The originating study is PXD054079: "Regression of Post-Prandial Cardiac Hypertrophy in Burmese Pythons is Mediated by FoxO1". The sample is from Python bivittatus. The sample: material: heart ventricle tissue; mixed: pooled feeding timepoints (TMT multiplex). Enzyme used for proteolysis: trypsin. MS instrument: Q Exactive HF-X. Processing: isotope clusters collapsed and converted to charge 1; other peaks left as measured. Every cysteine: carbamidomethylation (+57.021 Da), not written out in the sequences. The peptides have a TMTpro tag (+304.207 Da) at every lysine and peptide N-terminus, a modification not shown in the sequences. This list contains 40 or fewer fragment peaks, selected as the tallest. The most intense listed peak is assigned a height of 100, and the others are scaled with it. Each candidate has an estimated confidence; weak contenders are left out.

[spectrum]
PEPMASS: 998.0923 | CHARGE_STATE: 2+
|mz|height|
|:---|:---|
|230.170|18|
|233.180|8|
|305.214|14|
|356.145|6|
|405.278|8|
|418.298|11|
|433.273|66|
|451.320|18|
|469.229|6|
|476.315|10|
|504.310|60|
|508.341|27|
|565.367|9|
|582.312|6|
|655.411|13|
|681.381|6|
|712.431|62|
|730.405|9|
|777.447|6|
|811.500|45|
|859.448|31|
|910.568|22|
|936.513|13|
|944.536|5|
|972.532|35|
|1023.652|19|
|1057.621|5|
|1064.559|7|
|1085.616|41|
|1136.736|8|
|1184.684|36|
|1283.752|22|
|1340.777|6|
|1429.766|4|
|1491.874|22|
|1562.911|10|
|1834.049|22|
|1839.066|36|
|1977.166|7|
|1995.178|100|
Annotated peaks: y1 +K at 451.320; y2 +G at 508.341; y3 +F at 655.411; y4 +G at 712.431; y5 +V at 811.500; y6 +V at 910.568; y7 +L at 1023.652; y8 +I at 1136.736; y11 +PEE at 1491.874; y12 +A at 1562.911; b1 +Q at 433.273; b2 +A at 504.310; b4 +PE at 730.405; b5 +E at 859.448; b6 +I at 972.532; b7 +L at 1085.616; b8 +V at 1184.684; b9 +V at 1283.752; b10 +G at 1340.777; a1 at 405.278; a2 at 476.315; a6 at 944.536; a7 at 1057.621; prec at 1995.178; int(PEE) at 356.145; int(PEEI) at 469.229; int(PEEIL) at 582.312; int(PEEILV) at 681.381; intact tag at 305.214
Putative peptide: QAPEEILVVGFGK (prob. 99%)
PTMs: only the fixed ones
Calculated mass: 1994.1698 Da
Precursor error: +0.1 ppm
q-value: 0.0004
Protein's organism: Python bivittatus
Precursor neutral mass: 1994.170 Da